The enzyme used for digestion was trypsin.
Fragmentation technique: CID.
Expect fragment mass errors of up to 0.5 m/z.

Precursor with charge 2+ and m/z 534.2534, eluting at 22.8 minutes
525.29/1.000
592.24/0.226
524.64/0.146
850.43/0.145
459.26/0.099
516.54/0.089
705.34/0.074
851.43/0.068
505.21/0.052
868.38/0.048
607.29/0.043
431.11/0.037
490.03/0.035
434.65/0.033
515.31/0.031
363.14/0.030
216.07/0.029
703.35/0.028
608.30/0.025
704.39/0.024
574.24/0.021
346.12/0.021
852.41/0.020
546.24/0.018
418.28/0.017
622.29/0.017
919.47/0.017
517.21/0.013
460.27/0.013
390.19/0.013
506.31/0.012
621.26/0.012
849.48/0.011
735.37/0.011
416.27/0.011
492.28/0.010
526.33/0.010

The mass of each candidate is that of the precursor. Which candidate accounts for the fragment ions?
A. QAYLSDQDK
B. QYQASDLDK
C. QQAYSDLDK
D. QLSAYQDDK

Result: A, QAYLSDQDK. Ion matches (b and y): 7 for A, 1 for B, 1 for C and 1 for D.

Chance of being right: 99%
Fragment assignments: b3-NH3 = 346.12 | b3 = 363.14 | y3 = 390.19 | y7++ = 434.65 | b4-NH3 = 459.26 | b4-NH3 M+1 = 460.27 | y4 = 505.21 | y4 M+1 = 506.31 | prec-H2O++ = 525.29 | y5-H2O = 574.24 | y5 = 592.24 | y6 = 705.34 | y7-H2O = 850.43 | y7 = 868.38